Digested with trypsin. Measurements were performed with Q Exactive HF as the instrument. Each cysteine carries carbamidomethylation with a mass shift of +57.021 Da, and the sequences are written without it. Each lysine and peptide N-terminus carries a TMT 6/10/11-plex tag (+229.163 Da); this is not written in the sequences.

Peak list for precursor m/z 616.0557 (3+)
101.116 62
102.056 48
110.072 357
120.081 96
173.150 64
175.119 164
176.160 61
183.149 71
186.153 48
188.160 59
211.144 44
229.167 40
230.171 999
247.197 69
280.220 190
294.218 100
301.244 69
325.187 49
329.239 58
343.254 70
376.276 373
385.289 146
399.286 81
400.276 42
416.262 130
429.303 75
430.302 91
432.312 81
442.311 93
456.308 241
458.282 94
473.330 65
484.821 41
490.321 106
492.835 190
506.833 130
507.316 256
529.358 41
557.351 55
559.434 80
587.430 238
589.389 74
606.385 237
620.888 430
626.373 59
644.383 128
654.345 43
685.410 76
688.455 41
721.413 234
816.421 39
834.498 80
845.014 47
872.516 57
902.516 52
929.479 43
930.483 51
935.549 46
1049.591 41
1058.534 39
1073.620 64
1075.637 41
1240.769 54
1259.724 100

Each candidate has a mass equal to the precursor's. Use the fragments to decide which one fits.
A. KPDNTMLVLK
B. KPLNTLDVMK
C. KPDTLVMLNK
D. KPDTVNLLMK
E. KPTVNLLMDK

KPLNTLDVMK, option B. Totals of matched b and y ions: 4 for A, 15 for B, 6 for C, 5 for D and 4 for E.

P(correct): 0.99
Peaks accounted for: cleaved tag at 230.171, b7++ at 620.888, y1 at 376.276, y2 at 507.316, b4++ at 456.308, b1 at 587.430, y3 at 606.385, y4 at 721.413, b5++ at 506.833, b1++ at 294.218, y9 at 1259.724, b3++ at 399.286, a1 at 559.434, y5 at 834.498, b7 at 1240.769, int. PLN at 325.187, y6 at 935.549, int. PLNTLD at 654.345, y7 at 1049.591